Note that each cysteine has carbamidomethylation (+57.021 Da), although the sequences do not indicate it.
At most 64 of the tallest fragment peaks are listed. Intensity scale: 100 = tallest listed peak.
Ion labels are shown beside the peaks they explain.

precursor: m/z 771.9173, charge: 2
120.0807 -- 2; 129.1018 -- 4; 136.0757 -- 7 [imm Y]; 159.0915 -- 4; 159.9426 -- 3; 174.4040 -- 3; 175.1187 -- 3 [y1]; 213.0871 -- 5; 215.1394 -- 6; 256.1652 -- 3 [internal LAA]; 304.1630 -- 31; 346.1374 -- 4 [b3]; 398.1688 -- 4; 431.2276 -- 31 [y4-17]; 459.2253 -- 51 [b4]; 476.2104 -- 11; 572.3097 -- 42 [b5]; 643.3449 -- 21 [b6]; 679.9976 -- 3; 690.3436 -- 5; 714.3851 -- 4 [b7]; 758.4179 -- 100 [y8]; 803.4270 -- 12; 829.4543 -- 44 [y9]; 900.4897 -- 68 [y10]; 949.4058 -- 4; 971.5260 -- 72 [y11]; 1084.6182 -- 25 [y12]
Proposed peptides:
1) (-17.03)-QAYILAAAPAAAATTR | 90%
PTMs: cyclisation to pyroglutamate on the N-terminus; Calculated monoisotopic mass: 1541.8202 Da; Mass error: -0.1 ppm; Cleavages seen: 7 of 15; Source protein: ER membrane protein complex subunit 1 (LOC113496338, A0A7E5VSR4); Residues: 758-773; Species: Trichoplusia ni; Measured neutral mass: 1541.820 Da; Order taken from the database: Q1-Y3, P9-T15

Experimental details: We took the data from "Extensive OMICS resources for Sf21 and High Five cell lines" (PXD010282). The study's record names Spodoptera frugiperda and Trichoplusia ni. Digestion of the proteins employed trypsin. Peaks come from MaxQuant's processed lists, in which most multiply charged fragments are given as 1+.